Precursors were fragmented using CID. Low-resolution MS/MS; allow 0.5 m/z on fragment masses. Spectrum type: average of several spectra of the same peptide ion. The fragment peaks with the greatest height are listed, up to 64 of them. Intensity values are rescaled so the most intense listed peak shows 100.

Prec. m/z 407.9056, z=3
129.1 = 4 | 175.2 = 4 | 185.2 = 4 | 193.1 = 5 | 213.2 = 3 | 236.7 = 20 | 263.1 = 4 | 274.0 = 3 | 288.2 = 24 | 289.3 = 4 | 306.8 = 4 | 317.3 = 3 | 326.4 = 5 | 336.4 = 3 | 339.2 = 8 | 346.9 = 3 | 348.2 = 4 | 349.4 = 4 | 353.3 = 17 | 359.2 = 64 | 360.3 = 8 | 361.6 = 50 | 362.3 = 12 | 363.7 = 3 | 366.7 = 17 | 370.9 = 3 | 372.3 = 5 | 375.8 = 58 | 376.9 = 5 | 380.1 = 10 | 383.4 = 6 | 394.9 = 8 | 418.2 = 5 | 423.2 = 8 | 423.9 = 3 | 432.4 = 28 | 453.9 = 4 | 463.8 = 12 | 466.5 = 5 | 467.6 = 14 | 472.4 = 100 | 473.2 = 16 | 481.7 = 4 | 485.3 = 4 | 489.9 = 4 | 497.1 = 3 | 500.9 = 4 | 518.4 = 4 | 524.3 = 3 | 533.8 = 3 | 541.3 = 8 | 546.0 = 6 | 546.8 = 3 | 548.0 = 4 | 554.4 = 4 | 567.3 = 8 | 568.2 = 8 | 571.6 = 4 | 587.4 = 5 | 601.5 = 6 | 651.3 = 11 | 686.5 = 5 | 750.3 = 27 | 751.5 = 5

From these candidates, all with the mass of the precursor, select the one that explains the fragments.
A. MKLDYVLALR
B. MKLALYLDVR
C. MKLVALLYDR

MKLDYVLALR, option A. Ion matches (b and y): 15 for A, 6 for B and 9 for C.

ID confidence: confident
Interpreted peaks: y1+ at 175.2, y2+ at 288.2, y3+ at 359.2, y4+ at 472.4, y4++ at 236.7, b5+ at 651.3, b6+ at 750.3, b6++ at 375.8, b7++ at 432.4, b8++ at 467.6, b9++ at 524.3, b6-H2O++ at 366.7, b7-H2O++ at 423.2, y3+ isotope at 360.3, y4+ isotope at 473.2